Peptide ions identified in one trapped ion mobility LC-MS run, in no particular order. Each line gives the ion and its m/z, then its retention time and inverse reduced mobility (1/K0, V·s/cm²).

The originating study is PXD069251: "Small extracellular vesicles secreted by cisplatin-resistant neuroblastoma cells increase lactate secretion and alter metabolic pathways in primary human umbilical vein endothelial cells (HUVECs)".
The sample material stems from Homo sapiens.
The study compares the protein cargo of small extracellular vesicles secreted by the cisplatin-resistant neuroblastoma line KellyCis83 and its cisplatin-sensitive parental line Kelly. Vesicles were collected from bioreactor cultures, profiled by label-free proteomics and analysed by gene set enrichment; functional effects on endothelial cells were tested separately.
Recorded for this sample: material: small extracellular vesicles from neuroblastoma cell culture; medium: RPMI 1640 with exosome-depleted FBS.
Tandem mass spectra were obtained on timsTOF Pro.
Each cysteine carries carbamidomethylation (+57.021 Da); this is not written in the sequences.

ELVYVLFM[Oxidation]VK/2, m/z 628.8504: 47.7 min, 1/K0 0.943
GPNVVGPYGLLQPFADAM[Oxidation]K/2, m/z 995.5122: 48.9 min, 1/K0 1.187
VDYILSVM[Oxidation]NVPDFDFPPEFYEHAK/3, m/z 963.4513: 53.2 min, 1/K0 1.011
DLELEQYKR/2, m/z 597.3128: 19.3 min, 1/K0 0.927
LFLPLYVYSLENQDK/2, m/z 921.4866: 54.3 min, 1/K0 1.132
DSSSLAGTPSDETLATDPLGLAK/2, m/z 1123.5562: 42.9 min, 1/K0 1.275
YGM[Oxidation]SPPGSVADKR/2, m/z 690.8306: 10.3 min, 1/K0 0.977
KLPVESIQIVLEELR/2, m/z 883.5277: 52.4 min, 1/K0 1.123
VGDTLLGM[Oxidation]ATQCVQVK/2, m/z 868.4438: 33.5 min, 1/K0 1.103
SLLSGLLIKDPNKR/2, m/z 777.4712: 31.9 min, 1/K0 1.124
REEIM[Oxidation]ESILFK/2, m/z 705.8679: 27.9 min, 1/K0 0.983
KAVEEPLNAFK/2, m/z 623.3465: 21.0 min, 1/K0 0.971
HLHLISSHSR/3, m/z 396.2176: 7.8 min, 1/K0 0.746
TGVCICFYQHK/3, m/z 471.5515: 24.6 min, 1/K0 0.747
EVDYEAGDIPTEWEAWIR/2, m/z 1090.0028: 53.4 min, 1/K0 1.176
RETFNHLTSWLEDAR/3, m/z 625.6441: 33.0 min, 1/K0 0.866
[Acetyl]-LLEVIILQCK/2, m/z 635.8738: 55.5 min, 1/K0 0.980
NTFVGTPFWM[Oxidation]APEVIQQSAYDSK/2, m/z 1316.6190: 49.7 min, 1/K0 1.326
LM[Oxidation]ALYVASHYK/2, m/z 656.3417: 22.4 min, 1/K0 1.021
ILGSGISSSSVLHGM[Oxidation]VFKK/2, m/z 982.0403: 28.5 min, 1/K0 1.292
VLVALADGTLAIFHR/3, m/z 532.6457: 46.7 min, 1/K0 0.872
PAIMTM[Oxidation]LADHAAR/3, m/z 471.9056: 23.0 min, 1/K0 0.784
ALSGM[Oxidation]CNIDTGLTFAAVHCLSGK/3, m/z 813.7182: 40.0 min, 1/K0 1.056
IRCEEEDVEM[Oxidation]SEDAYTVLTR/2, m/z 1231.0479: 30.2 min, 1/K0 1.262
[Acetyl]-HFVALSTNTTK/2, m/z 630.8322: 25.7 min, 1/K0 0.981
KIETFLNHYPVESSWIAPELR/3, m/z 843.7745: 42.8 min, 1/K0 0.969
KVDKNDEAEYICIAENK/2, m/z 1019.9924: 21.0 min, 1/K0 1.155
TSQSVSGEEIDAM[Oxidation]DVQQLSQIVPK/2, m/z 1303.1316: 43.1 min, 1/K0 1.311